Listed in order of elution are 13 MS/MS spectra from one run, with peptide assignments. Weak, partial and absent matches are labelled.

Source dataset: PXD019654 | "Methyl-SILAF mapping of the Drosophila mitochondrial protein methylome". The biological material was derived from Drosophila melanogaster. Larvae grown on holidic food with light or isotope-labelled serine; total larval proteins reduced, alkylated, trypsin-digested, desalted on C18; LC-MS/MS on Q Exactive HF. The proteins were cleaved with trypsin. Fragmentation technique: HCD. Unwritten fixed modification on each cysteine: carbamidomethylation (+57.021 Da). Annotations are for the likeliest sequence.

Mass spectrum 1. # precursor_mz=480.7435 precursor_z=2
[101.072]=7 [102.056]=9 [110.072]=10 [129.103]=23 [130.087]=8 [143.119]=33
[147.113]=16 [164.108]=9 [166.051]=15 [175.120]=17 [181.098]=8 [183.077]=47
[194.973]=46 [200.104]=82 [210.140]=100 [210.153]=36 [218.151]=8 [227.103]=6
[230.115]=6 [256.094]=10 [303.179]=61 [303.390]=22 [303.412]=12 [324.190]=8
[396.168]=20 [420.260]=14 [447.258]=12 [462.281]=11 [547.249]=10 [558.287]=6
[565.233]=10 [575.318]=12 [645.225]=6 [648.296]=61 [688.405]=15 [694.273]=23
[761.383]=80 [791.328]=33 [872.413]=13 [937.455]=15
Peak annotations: b2 (200.104); y6 (761.383); y5 (648.296); b2-17 (183.077); y1-18 (129.103); y1 (147.113); y1-17 (130.087); a1 (101.072)
Candidate: QALDDRDK [leaning, 80%]

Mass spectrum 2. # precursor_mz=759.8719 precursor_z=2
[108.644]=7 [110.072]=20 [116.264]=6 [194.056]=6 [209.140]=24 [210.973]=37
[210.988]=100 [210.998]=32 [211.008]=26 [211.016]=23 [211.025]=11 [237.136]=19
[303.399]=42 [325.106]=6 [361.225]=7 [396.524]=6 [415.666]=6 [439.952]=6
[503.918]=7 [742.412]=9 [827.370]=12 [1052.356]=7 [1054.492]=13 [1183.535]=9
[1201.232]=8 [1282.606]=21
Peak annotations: a2 (209.140); y10 (1282.606); immonium H (110.072); b2 (237.136); y8 (1054.492); y6 (827.370); y9 (1183.535)
Candidate: HVVEQVHEEQER [fairly confident, 90%]
Elemental formula: C63H99N21O23
Mass error: +4.6 ppm

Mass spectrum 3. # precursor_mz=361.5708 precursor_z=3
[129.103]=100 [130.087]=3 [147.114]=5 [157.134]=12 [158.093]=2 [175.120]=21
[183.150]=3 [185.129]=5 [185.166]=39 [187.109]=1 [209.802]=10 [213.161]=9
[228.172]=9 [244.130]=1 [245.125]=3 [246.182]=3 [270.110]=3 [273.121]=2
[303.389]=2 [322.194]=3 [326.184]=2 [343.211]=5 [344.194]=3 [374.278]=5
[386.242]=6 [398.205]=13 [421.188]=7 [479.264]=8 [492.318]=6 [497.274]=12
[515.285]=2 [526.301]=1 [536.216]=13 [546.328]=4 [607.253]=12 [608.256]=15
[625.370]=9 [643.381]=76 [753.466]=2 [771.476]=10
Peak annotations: y1-18 (129.103); y6 (643.381); a2 (185.166); int. KPGD (398.205); int. PGDKV (497.274); y7 (771.476); y6-18 (625.370); y2-18 (228.172); b2 (213.161); y7^2+ (386.242); y9^2+ (492.318); y1 (147.114); y3 (374.278); y5 (546.328); y6^2+ (322.194); y1-17 (130.087); int. PGD (270.110); y2 (246.182); y7-18 (753.466); int. DK (244.130)
Candidate: VLVKPGDKVK [confident, 99%]
Elemental formula: C50H91N13O13
Mass error: +4.3 ppm

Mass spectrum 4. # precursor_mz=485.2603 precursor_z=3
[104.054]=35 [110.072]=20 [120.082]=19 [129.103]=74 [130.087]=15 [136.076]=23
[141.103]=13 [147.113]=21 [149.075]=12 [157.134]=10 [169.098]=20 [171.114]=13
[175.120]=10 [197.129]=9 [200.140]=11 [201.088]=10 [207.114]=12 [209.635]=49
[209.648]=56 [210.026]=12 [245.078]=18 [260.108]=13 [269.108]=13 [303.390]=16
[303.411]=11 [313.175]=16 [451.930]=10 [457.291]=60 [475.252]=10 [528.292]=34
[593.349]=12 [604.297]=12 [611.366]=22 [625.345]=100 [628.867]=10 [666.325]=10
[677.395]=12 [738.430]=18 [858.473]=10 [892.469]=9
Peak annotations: y5 (625.345); immonium M (104.054); y4 (528.292); y6 (738.430); y5^2+ (313.175); b2 (260.108); y1 (175.120)
Candidate: MQNDVKLPPQQR [fairly confident, 90%]
Elemental formula: C61H104N20O19S
Mass error: +5.7 ppm

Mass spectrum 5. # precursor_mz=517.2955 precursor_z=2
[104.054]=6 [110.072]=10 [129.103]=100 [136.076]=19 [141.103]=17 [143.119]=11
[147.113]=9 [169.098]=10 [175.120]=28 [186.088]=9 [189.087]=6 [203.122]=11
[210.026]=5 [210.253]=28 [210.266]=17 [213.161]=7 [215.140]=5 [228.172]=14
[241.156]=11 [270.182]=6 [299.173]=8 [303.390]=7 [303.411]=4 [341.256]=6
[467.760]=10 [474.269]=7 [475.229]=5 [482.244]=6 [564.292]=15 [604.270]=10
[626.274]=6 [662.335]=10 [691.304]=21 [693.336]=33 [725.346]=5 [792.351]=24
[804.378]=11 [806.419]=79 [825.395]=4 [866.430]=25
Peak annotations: y6 (806.419); y5 (693.336); y1 (175.120); y4 (564.292); b2 (228.172); y7^2+ (467.760); b3 (341.256)
Candidate: VKIENFQR [confident, 99%]
Elemental formula: C46H76N14O13
Mass error: +4.7 ppm

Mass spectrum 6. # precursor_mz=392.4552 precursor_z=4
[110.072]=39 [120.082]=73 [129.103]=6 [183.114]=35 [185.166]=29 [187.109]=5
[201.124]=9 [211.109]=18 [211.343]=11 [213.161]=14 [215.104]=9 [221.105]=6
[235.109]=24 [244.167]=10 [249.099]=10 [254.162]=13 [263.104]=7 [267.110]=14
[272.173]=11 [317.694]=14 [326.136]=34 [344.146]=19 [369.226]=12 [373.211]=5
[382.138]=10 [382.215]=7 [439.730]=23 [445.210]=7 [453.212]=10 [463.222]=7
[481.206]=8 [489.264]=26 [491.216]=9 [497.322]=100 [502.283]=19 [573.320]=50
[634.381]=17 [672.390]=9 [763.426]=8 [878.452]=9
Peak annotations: y4 (497.322); immonium F (120.082); immonium H (110.072); b3-18 (326.136); y8^2+ (489.264); int. DF-28 (235.109); y7^2+ (439.730); b3 (344.146); b2-18 (211.109); y5 (634.381); int. EH (267.110); y5^2+ (317.694); int. PR (254.162); int. DEH (382.138); int. EH-18 (249.099); y2 (244.167); b4 (491.216); y7 (878.452); a2 (201.124); int. VD (215.104); int. VDEH (481.206); y6 (763.426); y6^2+ (382.215); int. DF (263.104); a4 (463.222); y1-18 (129.103); y6-18^2+ (373.211); int. VD-28 (187.109)
Candidate: EVDFVVDEHPRPK [confident, 99%]
Elemental formula: C70H107N19O22
Mass error: +5.0 ppm

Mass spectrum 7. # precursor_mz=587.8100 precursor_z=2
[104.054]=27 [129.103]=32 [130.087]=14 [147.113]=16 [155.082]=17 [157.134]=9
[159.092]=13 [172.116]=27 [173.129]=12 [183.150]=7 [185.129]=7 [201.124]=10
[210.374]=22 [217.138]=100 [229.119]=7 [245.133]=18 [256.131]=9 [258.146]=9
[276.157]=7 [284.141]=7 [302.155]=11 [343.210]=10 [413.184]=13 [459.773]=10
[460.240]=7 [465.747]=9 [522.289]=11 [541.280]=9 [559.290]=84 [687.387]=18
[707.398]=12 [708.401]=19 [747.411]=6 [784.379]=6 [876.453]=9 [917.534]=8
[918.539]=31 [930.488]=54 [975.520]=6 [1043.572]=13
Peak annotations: a2 (217.138); y4 (559.290); y7 (930.488); y1-18 (129.103); immonium M (104.054); b2 (245.133); y5 (687.387); y1 (147.113); y1-17 (130.087); immonium W (159.092); int. PWE (413.184); y8 (1043.572); b3 (302.155); y8^2+ (522.289); y2-18 (258.146); y7^2+ (465.747); y4-18 (541.280); b3-18 (284.141); y2 (276.157)
Candidate: MLGWKPWEK [confident, 99%]
Elemental formula: C57H83N13O12S
Mass error: +4.2 ppm

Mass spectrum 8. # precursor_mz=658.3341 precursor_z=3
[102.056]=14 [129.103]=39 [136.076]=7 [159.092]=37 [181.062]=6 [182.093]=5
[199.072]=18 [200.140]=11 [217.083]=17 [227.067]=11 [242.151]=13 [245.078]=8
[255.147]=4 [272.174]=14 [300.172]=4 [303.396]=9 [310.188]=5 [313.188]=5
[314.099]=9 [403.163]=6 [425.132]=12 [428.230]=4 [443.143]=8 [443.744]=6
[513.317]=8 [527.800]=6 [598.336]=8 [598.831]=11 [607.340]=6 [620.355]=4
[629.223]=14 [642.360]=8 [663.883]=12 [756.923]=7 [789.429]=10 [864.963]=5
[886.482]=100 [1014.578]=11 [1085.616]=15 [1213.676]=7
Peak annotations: y7 (886.482); immonium W (159.092); a2 (217.083); y9 (1085.616); b5-18 (629.223); a1 (102.056); y2 (272.174); int. LQ (242.151); y11^2+ (663.883); y8 (1014.578); int. AK (200.140); y10-17^2+ (598.831); b2-18 (227.067); y6 (789.429); b3-18 (314.099); y10-18^2+ (598.336); b4-18 (443.143); y4 (513.317); b2 (245.078); y5 (642.360); y12^2+ (756.923); y10 (1213.676); int. SEW (403.163); y10^2+ (607.340); y7^2+ (443.744); int. LQA (313.188); y14^2+ (864.963); int. WL (300.172); int. WLQ (428.230); y2-17 (255.147)
Candidate: EDSEWLQAKPFEQIPR [confident, 99%]
Elemental formula: C89H133N23O28
Mass error: +5.8 ppm

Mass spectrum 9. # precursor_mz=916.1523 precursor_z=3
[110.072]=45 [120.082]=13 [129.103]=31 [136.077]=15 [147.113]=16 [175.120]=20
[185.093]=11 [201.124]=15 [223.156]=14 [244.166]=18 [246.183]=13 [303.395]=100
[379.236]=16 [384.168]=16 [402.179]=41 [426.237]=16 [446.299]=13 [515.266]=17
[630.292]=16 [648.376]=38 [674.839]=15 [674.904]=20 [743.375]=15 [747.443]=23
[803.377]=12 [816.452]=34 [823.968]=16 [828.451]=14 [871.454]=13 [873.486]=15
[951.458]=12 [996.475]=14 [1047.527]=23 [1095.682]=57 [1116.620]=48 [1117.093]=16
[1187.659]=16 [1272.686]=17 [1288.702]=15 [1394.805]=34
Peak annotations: y11 (1095.682); immonium H (110.072); b3 (402.179); y14 (1394.805); y1-18 (129.103); b4 (515.266); b5 (630.292); y1 (147.113); b3-18 (384.168); immonium Y (136.077); b6 (743.375); b20^2+ (996.475); y2 (246.183); y4 (446.299)
Candidate: YTHIDIAGSAGEHPAMPTAAPLVSLVK [fairly confident, 90%]
Elemental formula: C123H196N32O37S
Mass error: +6.9 ppm

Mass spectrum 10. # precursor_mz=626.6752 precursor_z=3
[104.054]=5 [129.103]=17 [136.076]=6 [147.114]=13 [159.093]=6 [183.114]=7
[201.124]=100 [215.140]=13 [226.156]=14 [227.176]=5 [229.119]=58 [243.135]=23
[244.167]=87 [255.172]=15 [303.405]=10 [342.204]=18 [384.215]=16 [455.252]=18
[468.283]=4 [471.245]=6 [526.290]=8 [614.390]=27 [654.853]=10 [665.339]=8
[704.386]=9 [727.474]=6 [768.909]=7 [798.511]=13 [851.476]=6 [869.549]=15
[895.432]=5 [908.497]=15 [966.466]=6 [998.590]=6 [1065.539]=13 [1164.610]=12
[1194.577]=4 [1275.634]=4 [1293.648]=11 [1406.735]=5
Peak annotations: a2 (201.124); y2 (244.167); b2 (229.119); int. LE (243.135); b3 (342.204); y1-18 (129.103); y9 (908.497); y2-18 (226.156); y1 (147.114); int. TL (215.140); y13^2+ (654.853); y14^2+ (704.386); y15^2+ (768.909); b4 (471.245); y8 (851.476); int. LL (227.176)
Candidate: DLLEVADTLGHATQAVPK [confident, 99%]
Elemental formula: C82H136N22O28
Mass error: +7.6 ppm

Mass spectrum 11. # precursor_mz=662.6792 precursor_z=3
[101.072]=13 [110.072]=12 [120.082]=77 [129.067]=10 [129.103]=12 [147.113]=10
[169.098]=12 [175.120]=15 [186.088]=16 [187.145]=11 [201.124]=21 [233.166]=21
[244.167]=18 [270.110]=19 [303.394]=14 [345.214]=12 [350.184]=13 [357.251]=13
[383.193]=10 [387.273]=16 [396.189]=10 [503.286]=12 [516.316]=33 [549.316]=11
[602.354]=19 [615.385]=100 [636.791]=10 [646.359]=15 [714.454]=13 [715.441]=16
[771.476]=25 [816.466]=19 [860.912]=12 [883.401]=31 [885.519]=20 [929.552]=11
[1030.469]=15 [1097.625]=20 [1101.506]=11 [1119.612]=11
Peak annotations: y5 (615.385); immonium F (120.082); y4 (516.316); b8 (883.401); y7 (771.476); a2 (201.124); y8 (885.519); y3 (387.273); int. AN (186.088); y1 (175.120); b9 (1030.469); y6 (714.454); immonium H (110.072); b10 (1101.506); b12^2+ (636.791)
Candidate: DLGIHSEMFANGVVELVR [confident, 99%]
Elemental formula: C87H140N24O27S
Mass error: +5.9 ppm

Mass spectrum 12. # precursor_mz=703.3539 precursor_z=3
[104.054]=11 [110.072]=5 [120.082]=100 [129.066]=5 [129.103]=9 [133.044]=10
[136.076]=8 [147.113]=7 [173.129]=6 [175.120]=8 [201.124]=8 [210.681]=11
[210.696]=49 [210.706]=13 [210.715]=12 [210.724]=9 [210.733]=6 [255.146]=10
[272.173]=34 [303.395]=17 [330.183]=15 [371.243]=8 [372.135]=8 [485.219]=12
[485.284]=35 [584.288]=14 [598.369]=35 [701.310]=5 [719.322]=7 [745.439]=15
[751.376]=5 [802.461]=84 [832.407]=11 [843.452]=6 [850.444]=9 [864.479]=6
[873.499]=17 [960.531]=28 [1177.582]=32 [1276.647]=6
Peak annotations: immonium F (120.082); y7 (802.461); y4 (485.284); y5 (598.369); y2 (272.173); y11 (1177.582); y9 (960.531); y8 (873.499); b3-18 (330.183); y6 (745.439); int. PGGCLV (584.288); int. PGGCL (485.219); b8 (832.407); y2-17 (255.146); immonium C(cam) (133.044); y1 (175.120); int. PGGC (372.135); y3 (371.243); b2 (201.124); b7 (719.322); y12 (1276.647); a2 (173.129); int. AG (129.066); b7-18 (701.310)
Candidate: LSFPGGCLVGCSAGFLNVPR [confident, 99%]
Elemental formula: C93H146N26O26S2
Mass error: +2.6 ppm

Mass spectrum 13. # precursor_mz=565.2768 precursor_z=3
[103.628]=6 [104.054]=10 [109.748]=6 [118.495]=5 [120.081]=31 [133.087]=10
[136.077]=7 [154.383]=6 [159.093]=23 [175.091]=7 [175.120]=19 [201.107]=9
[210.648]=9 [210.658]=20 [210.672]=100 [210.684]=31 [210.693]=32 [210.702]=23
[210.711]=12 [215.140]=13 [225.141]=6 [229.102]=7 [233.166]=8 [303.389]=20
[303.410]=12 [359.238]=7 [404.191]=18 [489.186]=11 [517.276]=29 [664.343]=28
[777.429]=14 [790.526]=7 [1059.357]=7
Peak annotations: immonium F (120.081); y4 (517.276); y5 (664.343); immonium W (159.093); y1 (175.120); y3 (404.191); y6 (777.429); a2 (215.140); int. PMME (489.186); immonium M (104.054)
Candidate: EIWPMMELFLNDR [fairly confident, 90%]
Elemental formula: C77H116N18O21S2
Mass error: +4.8 ppm